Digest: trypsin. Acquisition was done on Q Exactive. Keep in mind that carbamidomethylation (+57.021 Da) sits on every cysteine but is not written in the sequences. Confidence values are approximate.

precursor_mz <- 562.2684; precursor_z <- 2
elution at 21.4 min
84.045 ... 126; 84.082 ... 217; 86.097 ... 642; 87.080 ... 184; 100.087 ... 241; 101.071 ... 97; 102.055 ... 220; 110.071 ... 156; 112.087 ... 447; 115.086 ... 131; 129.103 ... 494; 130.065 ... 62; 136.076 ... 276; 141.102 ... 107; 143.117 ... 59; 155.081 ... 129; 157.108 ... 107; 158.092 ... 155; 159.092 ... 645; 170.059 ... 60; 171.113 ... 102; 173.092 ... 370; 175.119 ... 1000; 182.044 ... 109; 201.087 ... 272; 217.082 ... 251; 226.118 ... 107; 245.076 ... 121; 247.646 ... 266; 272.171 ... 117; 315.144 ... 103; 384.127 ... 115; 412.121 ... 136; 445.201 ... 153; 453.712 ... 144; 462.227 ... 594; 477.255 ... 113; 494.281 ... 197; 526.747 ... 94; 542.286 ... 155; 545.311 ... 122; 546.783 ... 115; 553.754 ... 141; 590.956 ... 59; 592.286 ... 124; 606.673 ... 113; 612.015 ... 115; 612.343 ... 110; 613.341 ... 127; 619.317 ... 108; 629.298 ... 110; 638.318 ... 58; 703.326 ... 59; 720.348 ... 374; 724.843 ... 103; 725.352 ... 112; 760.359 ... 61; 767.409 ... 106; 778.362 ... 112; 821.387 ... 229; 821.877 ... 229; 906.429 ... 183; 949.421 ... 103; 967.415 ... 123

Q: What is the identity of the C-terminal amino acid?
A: Arginine (R)

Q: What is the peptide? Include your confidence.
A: AEWQDYRR
Estimated probability: 0.95

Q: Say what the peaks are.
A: [(175.119, "y1"), (494.281, "y3"), (462.227, "y6++"), (526.747, "y7++"), (201.087, "b2"), (949.421, "b7"), (157.108, "y1-H2O"), (158.092, "y1-NH3"), (477.255, "y3-NH3"), (592.286, "y4-NH3"), (720.348, "y5-NH3"), (906.429, "y6-NH3"), (453.712, "y6-NH3++"), (173.092, "a2"), (553.754, "precursor-NH3++"), (84.045, "imm. E-H2O"), (101.071, "imm. Q"), (102.055, "imm. E"), (112.087, "imm. R-NH3"), (136.076, "imm. Y"), (159.092, "imm. W")]